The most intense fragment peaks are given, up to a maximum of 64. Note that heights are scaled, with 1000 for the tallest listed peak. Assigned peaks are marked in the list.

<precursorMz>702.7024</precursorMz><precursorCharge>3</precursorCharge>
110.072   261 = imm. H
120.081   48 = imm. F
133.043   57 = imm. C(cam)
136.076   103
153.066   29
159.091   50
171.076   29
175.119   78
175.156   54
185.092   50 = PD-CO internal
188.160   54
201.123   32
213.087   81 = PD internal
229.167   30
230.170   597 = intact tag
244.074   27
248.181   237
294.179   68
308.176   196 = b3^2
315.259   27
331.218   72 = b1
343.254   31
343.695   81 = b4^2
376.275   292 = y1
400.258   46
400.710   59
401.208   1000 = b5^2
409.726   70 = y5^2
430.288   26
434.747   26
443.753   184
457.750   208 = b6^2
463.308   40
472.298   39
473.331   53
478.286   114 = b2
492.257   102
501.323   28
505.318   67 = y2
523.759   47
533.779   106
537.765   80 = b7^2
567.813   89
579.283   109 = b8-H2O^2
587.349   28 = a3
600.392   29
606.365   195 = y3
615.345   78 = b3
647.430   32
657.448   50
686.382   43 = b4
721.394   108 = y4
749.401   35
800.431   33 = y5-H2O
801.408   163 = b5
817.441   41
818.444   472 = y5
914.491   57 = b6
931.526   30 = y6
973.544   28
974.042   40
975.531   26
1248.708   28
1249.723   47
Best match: [TMT6plex]-TFHADIC[Carbamidomethyl]TLPDTEK[TMT6plex] - very strong, 99%
PTMs: a TMT 6/10/11-plex tag on the N-terminus, carbamidomethylation on C7 and a TMT 6/10/11-plex tag on K14; Chemical formula: C87[13C]8H150N20[15N]2O29S; Monoisotopic mass: 2105.0869 Da; Intensity explained: 69%; From protein: Albumin (ALB, P02769); Position in protein: 531-544; Species: Bos taurus; Measured neutral mass: 2105.085 Da; Specificity: one end was not made by the enzyme; Order taken from the database: none

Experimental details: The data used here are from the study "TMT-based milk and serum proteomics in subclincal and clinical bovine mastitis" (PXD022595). The sample was prepared from Bos taurus. Recorded for this sample: material: serum. Peptides were produced with trypsin as the protease. MS instrument: Q Exactive.